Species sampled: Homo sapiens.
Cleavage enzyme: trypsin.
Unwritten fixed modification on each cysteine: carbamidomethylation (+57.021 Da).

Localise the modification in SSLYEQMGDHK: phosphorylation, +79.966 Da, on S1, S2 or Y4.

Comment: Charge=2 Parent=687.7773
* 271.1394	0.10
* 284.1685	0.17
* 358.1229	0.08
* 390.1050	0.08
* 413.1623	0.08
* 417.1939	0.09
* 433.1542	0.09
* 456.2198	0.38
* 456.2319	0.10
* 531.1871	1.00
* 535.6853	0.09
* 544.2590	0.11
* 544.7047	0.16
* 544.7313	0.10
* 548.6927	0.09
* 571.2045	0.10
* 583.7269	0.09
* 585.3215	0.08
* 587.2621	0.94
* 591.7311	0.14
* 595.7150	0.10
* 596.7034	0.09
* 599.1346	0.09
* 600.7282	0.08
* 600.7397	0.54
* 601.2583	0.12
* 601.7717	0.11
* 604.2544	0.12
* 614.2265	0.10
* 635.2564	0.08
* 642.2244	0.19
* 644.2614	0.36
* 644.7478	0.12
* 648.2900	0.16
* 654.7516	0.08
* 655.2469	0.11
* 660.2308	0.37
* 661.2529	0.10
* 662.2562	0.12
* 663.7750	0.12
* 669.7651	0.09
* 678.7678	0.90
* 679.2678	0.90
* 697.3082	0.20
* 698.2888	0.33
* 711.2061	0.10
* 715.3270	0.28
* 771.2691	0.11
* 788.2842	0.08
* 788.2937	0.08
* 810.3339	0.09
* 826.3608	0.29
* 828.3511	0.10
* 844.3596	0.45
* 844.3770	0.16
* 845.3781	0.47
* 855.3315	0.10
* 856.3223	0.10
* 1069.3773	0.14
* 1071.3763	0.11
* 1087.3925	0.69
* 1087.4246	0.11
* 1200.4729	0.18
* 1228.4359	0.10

The modification must be on Y4, not on S2, to fit y9^2+ at 600.7397, y8 at 1087.3925 and y9 at 1200.4729. For y9^2+ at 600.7397, y10^2+ at 644.2614 and y8 at 1087.3925, Y4 gives a match and placement on S1 gives none. Site = Y4; peptide = SSLY[Phospho]EQMGDHK.

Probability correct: 99%
Matched peaks:
m/z 284.1685: y2
m/z 456.2198: y4
m/z 531.1871: b4
m/z 535.6853: y8-NH3^2+
m/z 587.2621: y5
m/z 591.7311: y9-H2O^2+
m/z 600.7397: y9^2+
m/z 614.2265: LY[Phospho]EQ internal
m/z 635.2564: y10-H2O^2+
m/z 642.2244: b5-H2O
m/z 644.2614: y10^2+
m/z 660.2308: b5
m/z 678.7678: p-H2O^2+
m/z 679.2678: p-NH3^2+
m/z 697.3082: y6-H2O
m/z 698.2888: y6-NH3
m/z 715.3270: y6
m/z 771.2691: b6-NH3
m/z 788.2842: b6
m/z 826.3608: y7-H2O
m/z 844.3596: y7
m/z 1069.3773: y8-H2O
m/z 1087.3925: y8
m/z 1200.4729: y9
m/z 1228.4359: b10